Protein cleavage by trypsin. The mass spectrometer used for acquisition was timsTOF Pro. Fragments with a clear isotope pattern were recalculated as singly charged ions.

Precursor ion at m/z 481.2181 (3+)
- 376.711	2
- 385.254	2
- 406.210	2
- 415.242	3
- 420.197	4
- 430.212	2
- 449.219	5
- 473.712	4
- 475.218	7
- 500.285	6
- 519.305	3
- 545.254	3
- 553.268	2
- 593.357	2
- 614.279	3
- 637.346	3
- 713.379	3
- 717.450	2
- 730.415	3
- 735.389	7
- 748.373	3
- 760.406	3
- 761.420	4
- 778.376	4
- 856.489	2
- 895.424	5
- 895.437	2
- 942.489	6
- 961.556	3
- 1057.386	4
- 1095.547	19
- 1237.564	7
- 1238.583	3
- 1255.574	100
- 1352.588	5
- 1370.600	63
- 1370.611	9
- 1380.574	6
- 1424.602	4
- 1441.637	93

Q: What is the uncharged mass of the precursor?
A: It comes to 1440.632 Da, via (m/z − 1.00728) × 3.

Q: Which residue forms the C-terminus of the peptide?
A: Arginine, i.e. R.

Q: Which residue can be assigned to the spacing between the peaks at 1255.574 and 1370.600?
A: It works out to 115.026, which fits aspartate (D) (residue mass 115.027).

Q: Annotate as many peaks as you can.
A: y3 = 385.254, precursor-H2O^3+ = 475.218, y4 = 500.285, y5 = 637.346, y6-H2O = 748.373, y7 = 895.424, b8 = 1057.386, y8 = 1095.547, y9-H2O = 1237.564, y9 = 1255.574, y10-H2O = 1352.588, y10 = 1370.600, precursor = 1441.637

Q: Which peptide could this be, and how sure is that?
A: ADC[Carbamidomethyl]K[Lactyl]EEHDIPR - good, 90%

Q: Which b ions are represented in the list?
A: b8.

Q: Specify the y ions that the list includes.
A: y3, y4, y5, y7, y8, y9 and y10.

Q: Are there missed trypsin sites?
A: Zero.